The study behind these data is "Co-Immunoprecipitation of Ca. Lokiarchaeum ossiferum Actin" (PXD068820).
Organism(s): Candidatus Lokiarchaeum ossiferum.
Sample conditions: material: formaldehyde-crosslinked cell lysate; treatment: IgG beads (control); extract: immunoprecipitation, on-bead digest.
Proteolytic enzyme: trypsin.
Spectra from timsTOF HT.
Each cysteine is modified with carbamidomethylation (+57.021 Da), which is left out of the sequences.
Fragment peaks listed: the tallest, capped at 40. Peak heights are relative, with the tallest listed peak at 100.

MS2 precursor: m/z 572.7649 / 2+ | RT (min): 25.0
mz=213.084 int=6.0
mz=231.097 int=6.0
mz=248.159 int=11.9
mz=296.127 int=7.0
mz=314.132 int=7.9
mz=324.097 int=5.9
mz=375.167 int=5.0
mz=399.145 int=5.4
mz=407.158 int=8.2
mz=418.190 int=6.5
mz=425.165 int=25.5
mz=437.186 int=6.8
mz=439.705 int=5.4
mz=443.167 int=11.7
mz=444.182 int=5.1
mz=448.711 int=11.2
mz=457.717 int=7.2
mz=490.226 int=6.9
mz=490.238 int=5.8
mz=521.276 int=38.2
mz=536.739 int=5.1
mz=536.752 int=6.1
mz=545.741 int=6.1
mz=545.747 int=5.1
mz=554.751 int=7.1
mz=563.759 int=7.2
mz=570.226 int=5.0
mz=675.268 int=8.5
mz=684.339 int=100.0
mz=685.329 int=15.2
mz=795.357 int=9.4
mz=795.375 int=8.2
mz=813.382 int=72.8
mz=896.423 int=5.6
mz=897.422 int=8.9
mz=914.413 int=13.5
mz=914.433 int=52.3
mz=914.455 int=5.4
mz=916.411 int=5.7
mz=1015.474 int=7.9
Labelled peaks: 248.159 y2+ +TK, 521.276 y4+ +CL, 684.339 y5+ +Y, 813.382 y6+ +E, 914.433 y7+ +T, 457.717 y7++, 1015.474 y8+ +T, 231.097 b2+ +ET, 795.375 y6-H2O+, 896.423 y7-H2O+, 448.711 y7-H2O++, 213.084 b2-H2O+, 314.132 b3-H2O+, 563.759 p-H2O++, 375.167 CLT internal, 437.186 YCL internal
Sequences that fit:
1) ETTEYCLTK (confidence 0.99)
Modifications: only the fixed ones
Molecular formula: C48H77N11O19S
Precursor mass error: +3.0 ppm
Explained intensity: 65%
Backbone bonds with an ion: 6 of 8
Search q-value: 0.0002
From protein: FAD-binding PCMH-type domain-containing protein (NEF87_004856, A0ABY6I174)
Protein positions: 439-447
Order not fixed by the main ion series: C6-L7, T8-K9